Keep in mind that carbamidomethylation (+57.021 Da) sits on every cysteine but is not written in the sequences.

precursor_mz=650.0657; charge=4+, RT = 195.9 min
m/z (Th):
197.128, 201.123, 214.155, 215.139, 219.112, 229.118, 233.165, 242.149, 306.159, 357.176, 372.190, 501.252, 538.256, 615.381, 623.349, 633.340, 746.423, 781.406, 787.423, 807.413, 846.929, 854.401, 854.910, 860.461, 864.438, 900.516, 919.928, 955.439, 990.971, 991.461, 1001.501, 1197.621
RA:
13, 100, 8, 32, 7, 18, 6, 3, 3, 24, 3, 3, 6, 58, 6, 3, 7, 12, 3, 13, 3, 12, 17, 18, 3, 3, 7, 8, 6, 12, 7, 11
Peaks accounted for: y8 (864.438), y9 +H (1001.501), y9^2 (501.252), y11 +PV (1197.621), y16^2 (854.401), y17^2 +M (919.928), y18^2 +A (955.439), y19^2 +A (990.971), b2 +DI (229.118), b3 +Q (357.176), a2 (201.123), internal PV (197.128), internal IQ-28 (214.155), internal FA (219.112), internal IQ (242.149), y16^2+i (854.910)
Possible peptides:
#1 DIQLFAAMSGDHNPVHLDAEFAAK	fairly confident
Modified residues: none; Molecular formula: C115H173N31O36S; Mass error: -1.7 ppm; Intensity explained: 57%; Cleavages seen: 9 of 23; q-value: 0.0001; Protein: MaoC-like domain-containing protein (PP_4552, Q88EB4); Position in protein: 28-51; Taxon: Pseudomonas putida; Order not fixed by the main ion series: D1-I2, L4-F5, S9-N13, P14-V15, L17-K24

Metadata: Origin (species): Pseudomonas putida KT2440. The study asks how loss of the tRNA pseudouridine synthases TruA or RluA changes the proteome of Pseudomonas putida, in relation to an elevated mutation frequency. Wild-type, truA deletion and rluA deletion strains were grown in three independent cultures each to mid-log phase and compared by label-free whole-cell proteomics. Experimental condition: strain: PaW85 (KT2440 isogenic); material: whole cells; genotype: wild type; medium: M9 glucose + casamino acids; time: mid-log phase. Enzyme used for proteolysis: trypsin. The instrument in this experiment was LTQ Orbitrap XL.